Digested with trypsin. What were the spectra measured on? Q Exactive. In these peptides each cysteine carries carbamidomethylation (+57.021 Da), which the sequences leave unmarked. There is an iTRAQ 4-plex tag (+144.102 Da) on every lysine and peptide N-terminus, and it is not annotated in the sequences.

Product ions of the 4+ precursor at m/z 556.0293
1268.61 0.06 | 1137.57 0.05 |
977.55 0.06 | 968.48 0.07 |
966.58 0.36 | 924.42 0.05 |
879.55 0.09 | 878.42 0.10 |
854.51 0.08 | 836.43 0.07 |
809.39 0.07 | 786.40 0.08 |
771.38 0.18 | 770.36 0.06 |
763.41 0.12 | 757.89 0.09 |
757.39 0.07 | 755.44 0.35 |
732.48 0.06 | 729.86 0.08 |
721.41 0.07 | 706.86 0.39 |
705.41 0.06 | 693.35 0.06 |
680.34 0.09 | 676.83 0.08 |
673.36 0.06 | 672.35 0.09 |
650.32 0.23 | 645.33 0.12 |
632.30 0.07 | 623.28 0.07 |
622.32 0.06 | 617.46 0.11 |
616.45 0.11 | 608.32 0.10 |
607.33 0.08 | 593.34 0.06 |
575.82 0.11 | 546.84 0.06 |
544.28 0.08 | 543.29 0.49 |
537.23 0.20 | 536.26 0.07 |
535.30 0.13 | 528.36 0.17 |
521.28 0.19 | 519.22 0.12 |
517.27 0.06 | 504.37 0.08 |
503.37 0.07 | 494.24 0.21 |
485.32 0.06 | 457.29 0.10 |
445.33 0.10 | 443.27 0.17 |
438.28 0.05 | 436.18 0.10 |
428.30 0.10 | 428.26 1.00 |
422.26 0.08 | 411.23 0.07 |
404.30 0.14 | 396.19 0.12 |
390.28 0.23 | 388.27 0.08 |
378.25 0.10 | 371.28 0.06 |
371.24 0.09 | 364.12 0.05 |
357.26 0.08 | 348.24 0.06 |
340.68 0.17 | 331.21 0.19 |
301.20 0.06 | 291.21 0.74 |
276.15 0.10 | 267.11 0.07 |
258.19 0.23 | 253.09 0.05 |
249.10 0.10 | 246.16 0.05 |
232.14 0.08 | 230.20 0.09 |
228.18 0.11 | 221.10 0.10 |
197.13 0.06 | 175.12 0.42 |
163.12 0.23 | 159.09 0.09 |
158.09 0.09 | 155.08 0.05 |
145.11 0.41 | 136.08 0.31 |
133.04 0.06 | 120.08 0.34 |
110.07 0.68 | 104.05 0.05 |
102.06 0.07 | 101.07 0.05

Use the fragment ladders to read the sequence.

Precursor (4+) at m/z 556.0293: neutral mass 2220.088 Da.

y series read C-terminus first; origin at water plus a proton (19.018):
y1 175.12: +156.10 = R
y3 371.24: +196.12 = tentatively P + V, order unknown
y4 428.26: +57.02 = G
y5 543.29: +115.03 = D
y6 680.34: +137.05 = H
y7 809.39: +129.05 = E
y8 924.42: +115.03 = D
Last y ion to whole peptide (MH+): 1296.68 = an unresolved gap

The b series goes from the N-terminus, and its starting value is a proton (1.007):
b1 276.15: +275.14 = M with the terminal +144.10
b2 436.18: +160.03 = C(+57.02)
b3 537.23: +101.05 = T
b4 650.32: +113.09 = L/I
b6 878.42: +228.10 = tentatively D + L/I, or E + V, or M + P, or N + N, order unknown

Given the precursor mass, the b ion at 878.42 and the y ion at 924.42 break bonds that are 419.26 apart: tentatively F + K(+144.10), order unknown

That gives MCTL[gap 228.10][gap 419.26]DEHDG[gap 196.12]R; these steps do not settle the rest. Each L may be isoleucine.

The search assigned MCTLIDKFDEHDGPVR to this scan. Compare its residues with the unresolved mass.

Gap 228.10 -> ID (228.111)
Gap 419.26 -> K(itraq4)F (419.265)
Gap 196.12 -> PV (196.121)
Whole peptide: calculated 2220.091 Da, measured 2220.088.

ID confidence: 99%
Peak identities: 102.06: Imm-E; 104.05: Imm-M; 110.07: Imm-H; 120.08: Imm-F; 133.04: Imm-C(cam); 145.11: cleaved tag; 155.08: internal-GP; 158.09: y1-NH3; 175.12: y1; 197.13: internal-PV; 249.10: internal-EH-H2O; 253.09: internal-HD; 267.11: internal-EH; 276.15: b1; 340.68: y6++; 371.24: y3; 396.19: y7-H2O++; 411.23: y4-NH3; 428.26: y4; 436.18: b2; 519.22: b3-H2O; 535.30: internal-DKF; 537.23: b3; 543.29: y5; 575.82: b7++; 622.32: a4; 632.30: b4-H2O; 650.32: b4; 672.35: y10++; 680.34: y6; 706.86: b9++; 729.86: y11++; 771.38: b10++; 786.40: y12++; 809.39: y7; 878.42: b6; 924.42: y8